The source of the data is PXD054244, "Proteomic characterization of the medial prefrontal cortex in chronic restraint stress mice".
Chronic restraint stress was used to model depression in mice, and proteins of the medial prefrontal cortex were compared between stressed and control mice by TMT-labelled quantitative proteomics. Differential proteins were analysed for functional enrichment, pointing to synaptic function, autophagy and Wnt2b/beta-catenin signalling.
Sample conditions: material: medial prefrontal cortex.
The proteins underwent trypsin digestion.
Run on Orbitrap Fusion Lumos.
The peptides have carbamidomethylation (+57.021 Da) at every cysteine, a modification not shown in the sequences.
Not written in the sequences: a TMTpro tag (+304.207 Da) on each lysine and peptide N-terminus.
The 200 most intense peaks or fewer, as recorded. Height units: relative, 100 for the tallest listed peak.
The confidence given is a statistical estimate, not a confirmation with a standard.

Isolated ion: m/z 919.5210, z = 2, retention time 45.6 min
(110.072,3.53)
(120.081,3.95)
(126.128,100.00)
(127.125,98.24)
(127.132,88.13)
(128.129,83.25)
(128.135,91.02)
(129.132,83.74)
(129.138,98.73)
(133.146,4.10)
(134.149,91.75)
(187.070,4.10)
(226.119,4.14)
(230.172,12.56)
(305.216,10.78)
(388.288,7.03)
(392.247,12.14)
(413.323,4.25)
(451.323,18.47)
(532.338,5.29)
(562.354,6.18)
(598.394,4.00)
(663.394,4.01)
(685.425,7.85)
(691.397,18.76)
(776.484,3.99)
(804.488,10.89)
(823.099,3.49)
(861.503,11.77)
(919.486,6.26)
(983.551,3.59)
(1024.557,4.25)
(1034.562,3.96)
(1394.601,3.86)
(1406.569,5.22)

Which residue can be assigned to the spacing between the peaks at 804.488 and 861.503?
The interval measures 57.015 and matches glycine (G), residue mass 57.021.

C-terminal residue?
K = lysine.

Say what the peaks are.
120.081 → imm(F)
126.128 → reporter
127.125 → reporter
127.132 → reporter
128.129 → reporter
128.135 → reporter
129.132 → reporter
129.138 → reporter
133.146 → reporter
134.149 → reporter
187.070 → internal GE
305.216 → whole tag
392.247 → b1
451.323 → y1
562.354 → b3
598.394 → y2
685.425 → y3
691.397 → b4
776.484 → a5
804.488 → b5
861.503 → b6
1024.557 → b7
1034.562 → y6

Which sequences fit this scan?
SLGELGYESFK
Conf.: 0.99

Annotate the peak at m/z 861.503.
That's b6 at m/z 861.503, in other words the first 6 residues (SLGELG), charge 1+.

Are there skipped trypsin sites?
Count: 0.